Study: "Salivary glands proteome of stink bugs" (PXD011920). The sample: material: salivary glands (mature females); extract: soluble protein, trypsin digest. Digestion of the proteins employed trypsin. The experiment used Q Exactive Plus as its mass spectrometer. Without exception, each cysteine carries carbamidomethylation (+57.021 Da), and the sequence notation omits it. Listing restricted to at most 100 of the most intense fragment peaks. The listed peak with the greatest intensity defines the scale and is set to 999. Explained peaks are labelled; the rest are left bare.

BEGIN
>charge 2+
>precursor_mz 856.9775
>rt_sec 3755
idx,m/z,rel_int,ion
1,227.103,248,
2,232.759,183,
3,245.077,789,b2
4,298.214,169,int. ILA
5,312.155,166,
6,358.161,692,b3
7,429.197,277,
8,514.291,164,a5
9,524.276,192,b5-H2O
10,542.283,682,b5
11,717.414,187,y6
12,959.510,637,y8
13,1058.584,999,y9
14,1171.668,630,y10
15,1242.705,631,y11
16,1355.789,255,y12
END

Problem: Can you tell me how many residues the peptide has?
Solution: 15 amino acid residues.

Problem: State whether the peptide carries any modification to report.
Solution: No, there is none to report.

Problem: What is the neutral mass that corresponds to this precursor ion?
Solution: 1711.940 Da; that is (m/z − 1.00728) times 2.

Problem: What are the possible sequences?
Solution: EDILAIVNQLNELTK
Posterior probability: 99%
Also possible: none

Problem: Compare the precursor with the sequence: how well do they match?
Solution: The calculated value is m/z 856.9751, and the resulting error is +2.8 ppm.

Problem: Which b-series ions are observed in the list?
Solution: b2, b3 and b5.